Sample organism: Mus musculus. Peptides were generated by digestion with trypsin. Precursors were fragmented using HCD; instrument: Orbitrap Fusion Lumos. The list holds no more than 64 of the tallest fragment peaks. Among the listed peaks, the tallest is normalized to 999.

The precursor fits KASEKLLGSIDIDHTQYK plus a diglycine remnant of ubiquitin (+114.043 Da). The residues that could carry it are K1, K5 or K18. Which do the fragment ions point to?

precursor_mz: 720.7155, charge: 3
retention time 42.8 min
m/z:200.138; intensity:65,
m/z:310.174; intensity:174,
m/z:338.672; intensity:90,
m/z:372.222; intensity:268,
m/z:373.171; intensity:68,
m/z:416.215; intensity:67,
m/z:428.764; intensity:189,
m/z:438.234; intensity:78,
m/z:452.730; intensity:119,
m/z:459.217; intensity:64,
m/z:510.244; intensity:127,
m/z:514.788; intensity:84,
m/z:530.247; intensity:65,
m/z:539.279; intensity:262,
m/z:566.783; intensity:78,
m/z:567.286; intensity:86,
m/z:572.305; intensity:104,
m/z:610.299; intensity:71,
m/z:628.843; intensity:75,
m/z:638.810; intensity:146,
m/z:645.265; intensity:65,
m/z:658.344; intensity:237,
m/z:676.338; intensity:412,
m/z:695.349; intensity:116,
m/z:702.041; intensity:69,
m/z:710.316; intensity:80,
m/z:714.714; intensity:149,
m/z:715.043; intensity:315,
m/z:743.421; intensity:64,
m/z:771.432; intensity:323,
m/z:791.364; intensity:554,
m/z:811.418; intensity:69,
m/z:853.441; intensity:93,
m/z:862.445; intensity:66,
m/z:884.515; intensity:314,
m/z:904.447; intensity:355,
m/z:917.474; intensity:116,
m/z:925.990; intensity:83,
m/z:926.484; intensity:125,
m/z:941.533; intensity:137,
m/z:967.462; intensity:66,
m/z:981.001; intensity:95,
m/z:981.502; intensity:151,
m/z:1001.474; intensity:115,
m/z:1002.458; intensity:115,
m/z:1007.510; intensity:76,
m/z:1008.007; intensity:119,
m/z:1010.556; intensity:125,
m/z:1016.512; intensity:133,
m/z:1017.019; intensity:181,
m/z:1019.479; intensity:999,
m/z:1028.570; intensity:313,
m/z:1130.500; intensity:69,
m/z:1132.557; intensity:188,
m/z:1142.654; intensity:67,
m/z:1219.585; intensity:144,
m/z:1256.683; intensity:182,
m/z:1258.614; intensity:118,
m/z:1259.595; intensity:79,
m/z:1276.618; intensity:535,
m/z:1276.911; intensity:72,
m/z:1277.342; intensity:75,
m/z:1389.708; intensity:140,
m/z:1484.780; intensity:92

The modification resides on K5; written in full, KASEK(gg)LLGSIDIDHTQYK. b4 at 416.215, y16 2+ at 981.001 and y17 2+ at 1016.512 will fit K5 but will not fit K1. y6 at 791.364, y8 at 1019.479 and y11 at 1276.618 can be matched with the modification on K5, but not with it on K18.

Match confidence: almost certain
Interpreted peaks: y8 at 1019.479, y6 at 791.364, y11 at 1276.618, y5 at 676.338, y7 at 904.447, b6 at 771.432, p-NH3 3+ at 715.043, b7 at 884.515, b9 at 1028.570, y4 at 539.279, b5 at 658.344, y9 at 1132.557, b11 at 1256.683, y17 2+ 13C at 1017.019, y2 at 310.174, y16 2+ 13C at 981.502, p-H2O 3+ at 714.714, y11 2+ at 638.810, y10 at 1219.585, y12 at 1389.708, b8 at 941.533, y17 2+ at 1016.512, y8 2+ at 510.244, b9-H2O at 1010.556, b16 2+ 13C at 926.484, y17-NH3 2+ at 1008.007, y7 2+ at 452.730, y11-H2O at 1258.614, b16-NH3 2+ at 917.474, y12 2+ at 695.349, y8-NH3 at 1002.458, y8-H2O at 1001.474, y16 2+ at 981.001, b15-NH3 2+ at 853.441, b13 at 1484.780, y5 2+ at 338.672, y9 2+ 13C at 567.286, b9 2+ at 514.788, b16 2+ at 925.990, y11-NH3 at 1259.595, y3 at 438.234, y9 2+ at 566.783, b17 2+ at 1007.510, b11 2+ at 628.843, y10 2+ at 610.299, b14 2+ at 811.418, int(GSID) at 373.171, b4 at 416.215, b2 at 200.138, int(SEK(gg)) at 459.217